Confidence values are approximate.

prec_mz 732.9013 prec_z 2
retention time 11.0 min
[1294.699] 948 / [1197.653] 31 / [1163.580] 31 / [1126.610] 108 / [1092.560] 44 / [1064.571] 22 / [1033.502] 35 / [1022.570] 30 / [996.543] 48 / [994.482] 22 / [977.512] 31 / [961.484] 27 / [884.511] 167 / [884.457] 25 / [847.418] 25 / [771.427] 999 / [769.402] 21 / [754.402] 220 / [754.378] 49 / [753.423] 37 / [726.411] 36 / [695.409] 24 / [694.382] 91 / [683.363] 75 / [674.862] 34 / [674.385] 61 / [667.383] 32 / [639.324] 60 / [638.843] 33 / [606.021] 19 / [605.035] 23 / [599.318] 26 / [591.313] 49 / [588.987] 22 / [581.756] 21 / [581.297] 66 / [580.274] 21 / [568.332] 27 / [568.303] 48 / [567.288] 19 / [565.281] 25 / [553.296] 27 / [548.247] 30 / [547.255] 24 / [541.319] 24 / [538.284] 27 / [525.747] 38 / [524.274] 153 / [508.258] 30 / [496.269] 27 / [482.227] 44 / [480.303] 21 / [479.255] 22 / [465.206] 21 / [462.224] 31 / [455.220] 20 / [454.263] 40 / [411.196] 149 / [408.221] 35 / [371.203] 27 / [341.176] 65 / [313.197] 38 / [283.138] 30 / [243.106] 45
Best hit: VAPANQIPDK[Carbamidomethyl]LNK
Reliability: 40%
Next best: VAPANQIPD[Carbamidomethyl]KLNK [30%]; something unlisted [30%]
Peaks accounted for under the best match: 243.106 is NQ internal, 283.138 is PAN internal, 411.196 is PANQ internal, 524.274 is PANQI internal, 581.297 is b6, 638.843 is y11-H2O++, 674.862 is y12-NH3++, 694.382 is b7, 753.423 is y6-H2O, 754.402 is y6-NH3, 771.427 is y6, 884.511 is y7, 1126.610 is y9, 1197.653 is y10, 1294.699 is y11

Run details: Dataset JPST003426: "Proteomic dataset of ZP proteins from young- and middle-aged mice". Species of origin: Mus musculus. Recorded for this sample: material: zona pellucida from MII oocytes. Digestion of the proteins employed trypsin.